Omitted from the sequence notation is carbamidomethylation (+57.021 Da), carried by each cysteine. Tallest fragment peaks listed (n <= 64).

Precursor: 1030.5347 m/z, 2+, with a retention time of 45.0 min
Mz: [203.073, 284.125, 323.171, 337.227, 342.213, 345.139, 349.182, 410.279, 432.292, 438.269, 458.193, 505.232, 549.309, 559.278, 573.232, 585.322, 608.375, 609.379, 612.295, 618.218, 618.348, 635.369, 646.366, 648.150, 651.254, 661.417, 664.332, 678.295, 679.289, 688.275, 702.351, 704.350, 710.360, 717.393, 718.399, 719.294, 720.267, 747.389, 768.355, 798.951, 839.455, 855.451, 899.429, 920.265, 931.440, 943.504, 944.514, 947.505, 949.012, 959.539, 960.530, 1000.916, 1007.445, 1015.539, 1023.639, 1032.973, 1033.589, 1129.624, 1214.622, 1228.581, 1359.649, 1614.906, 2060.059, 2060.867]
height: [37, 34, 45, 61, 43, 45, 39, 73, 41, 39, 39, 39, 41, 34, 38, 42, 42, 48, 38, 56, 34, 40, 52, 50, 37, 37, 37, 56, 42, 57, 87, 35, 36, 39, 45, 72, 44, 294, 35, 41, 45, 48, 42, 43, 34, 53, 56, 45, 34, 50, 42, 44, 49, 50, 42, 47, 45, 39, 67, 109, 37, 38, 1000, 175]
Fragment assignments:
747.389,y7
959.539,y9 +LV
1614.906,y16
944.514,y19²⁺ +TAT
345.139,b4
719.294,b8
931.440,b10 +IV
1214.622,b13 +VAL
798.951,y16-H2O²⁺
Peptide: GDTATSGEIVVALVGEEATLK, highly likely
Mods: none | Chemical formula: C88H150N22O34 | Theoretical neutral mass: 2059.0685 Da | Bond coverage: 8 of 20 | Protein match: LexA repressor (lexA, Q9A724) | Organism: Caulobacter vibrioides

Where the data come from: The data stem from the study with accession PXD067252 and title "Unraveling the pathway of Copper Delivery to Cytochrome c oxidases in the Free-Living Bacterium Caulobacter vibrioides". Derived from Caulobacter vibrioides NA1000. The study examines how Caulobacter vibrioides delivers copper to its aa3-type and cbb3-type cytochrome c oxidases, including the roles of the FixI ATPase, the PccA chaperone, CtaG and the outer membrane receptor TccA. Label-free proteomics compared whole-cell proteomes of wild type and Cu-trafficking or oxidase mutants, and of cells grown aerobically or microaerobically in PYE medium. The digest was prepared with trypsin. Instrument = timsTOF Pro.